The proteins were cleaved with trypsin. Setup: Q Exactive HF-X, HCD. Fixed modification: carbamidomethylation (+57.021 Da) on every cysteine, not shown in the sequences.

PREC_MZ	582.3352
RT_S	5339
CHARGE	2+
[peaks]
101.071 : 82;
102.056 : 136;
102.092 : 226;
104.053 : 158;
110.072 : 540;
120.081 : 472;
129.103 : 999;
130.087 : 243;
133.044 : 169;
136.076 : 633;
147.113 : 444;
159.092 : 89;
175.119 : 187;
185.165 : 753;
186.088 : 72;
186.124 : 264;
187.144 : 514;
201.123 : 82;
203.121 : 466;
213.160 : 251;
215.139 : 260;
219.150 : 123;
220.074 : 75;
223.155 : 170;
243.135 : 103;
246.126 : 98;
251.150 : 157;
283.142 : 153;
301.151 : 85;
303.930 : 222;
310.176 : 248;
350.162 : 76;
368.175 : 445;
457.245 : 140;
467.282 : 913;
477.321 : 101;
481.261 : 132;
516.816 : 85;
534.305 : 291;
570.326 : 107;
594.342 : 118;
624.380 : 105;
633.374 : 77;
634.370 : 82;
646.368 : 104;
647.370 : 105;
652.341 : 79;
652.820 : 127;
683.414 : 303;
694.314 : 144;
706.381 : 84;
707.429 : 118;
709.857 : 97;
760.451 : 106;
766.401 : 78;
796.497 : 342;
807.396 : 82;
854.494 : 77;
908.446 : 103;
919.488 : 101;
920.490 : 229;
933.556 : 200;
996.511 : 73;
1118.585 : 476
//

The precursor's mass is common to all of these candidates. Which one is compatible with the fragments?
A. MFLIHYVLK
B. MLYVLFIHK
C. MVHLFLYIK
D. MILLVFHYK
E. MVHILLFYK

Answer: E, MVHILLFYK. Matched ions (b and y): 2 for A, 2 for B, 8 for C, 4 for D and 14 for E.

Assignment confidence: 99%
Marked peaks:
129.103	y1-18
467.282	y7^2+
136.076	imm. Y
110.072	imm. H
120.081	imm. F
203.121	a2
368.175	b3
147.113	y1
796.497	y6
683.414	y5
310.176	y2
130.087	y1-17
933.556	y7
223.155	int(HI-28)
104.053	imm. M
251.150	int(HI)
457.245	y3
481.261	b4
594.342	b5
707.429	b6
570.326	y4
477.321	int(HILL)
516.816	y8^2+
854.494	b7
350.162	b3-18